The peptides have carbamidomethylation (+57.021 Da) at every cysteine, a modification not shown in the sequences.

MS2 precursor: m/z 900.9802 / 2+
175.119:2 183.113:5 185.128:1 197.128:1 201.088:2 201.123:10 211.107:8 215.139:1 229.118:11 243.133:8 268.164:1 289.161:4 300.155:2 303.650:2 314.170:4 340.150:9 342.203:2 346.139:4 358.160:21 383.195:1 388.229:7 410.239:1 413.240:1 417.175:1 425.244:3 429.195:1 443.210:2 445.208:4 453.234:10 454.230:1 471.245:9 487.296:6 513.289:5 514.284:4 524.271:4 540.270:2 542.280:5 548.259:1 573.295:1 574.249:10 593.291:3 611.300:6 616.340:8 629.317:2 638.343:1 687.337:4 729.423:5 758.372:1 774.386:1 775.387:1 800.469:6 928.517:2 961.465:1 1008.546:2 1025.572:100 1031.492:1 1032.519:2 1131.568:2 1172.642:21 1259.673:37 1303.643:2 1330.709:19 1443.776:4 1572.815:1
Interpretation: EVELASFPQAIEVVNR
Confidence in the match: 0.99
Modifications: none; Molecular formula: C80H129N21O26; Mass error: +2.3 ppm; Backbone bonds with an ion: 13 of 15; Source protein: Putative pterin-4-alpha-carbinolamine dehydratase (RAM_41320, A0A9R0P5W0); Protein positions: 28-43; Precursor neutral mass: 1799.946 Da
Interpreted peaks:
* 175.12 = y1
* 185.13 = internal-LA
* 201.12 = a2
* 211.11 = b2-H2O
* 215.14 = internal-EL-CO
* 229.12 = b2
* 243.13 = internal-EL
* 289.16 = y2
* 314.17 = internal-ELA
* 340.15 = b3-H2O
* 342.20 = internal-VEL
* 358.16 = b3
* 388.23 = y3
* 410.24 = internal-PQAI
* 413.24 = internal-VELA
* 453.23 = b4-H2O
* 471.25 = b4
* 487.30 = y4
* 513.29 = y9^2
* 514.28 = a5
* 524.27 = b5-H2O
* 542.28 = b5
* 611.30 = b6-H2O
* 616.34 = y5
* 629.32 = b6
* 729.42 = y6
* 758.37 = b7-H2O
* 928.52 = y8
* 1008.55 = y9-NH3
* 1025.57 = y9
* 1172.64 = y10
* 1259.67 = y11
* 1330.71 = y12

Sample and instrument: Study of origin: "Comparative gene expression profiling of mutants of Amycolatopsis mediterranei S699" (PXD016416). organism=Amycolatopsis mediterranei S699. Sample conditions: material: cells. Enzyme: trypsin. Instrument for these spectra: Q Exactive.